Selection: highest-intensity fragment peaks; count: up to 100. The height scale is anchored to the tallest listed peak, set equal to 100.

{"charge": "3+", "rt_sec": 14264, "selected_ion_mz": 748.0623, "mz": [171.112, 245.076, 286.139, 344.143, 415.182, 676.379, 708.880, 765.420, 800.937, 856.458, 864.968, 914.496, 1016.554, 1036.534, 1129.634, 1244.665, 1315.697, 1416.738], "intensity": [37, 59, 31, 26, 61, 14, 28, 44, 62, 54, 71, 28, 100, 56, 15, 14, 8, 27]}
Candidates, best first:
1) AVDEVQALTADLPKDLGSMLR	confident, 99%
PTMs: none
Theoretical neutral mass: 2241.1675 Da
Precursor error: -1.1 ppm
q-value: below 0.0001
Organism: Pseudomonas putida
Neutral mass: 2241.165 Da
Stretches of unproven order: A1-V2, P13-D15, L16-R21
Peak identities:
* 676.379 = y6
* 1016.554 = y9
* 1129.634 = y10
* 1244.665 = y11
* 1315.697 = y12
* 1416.738 = y13
* 708.880 = y13(2+)
* 765.420 = y14(2+)
* 800.937 = y15(2+)
* 864.968 = y16(2+)
* 914.496 = y17(2+)
* 1036.534 = y19(2+)
* 171.112 = b2
* 286.139 = b3
* 415.182 = b4
* 856.458 = y16-17(2+)
* 245.076 = internal-DE
* 344.143 = internal-VDE

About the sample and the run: Sample organism: Pseudomonas putida KT2440. Recorded for this sample: strain: PaW85 (KT2440 isogenic); material: whole cells; genotype: truA deletion; medium: M9 glucose + casamino acids; time: mid-log phase. Digestion enzyme: trypsin. Spectra from LTQ Orbitrap XL.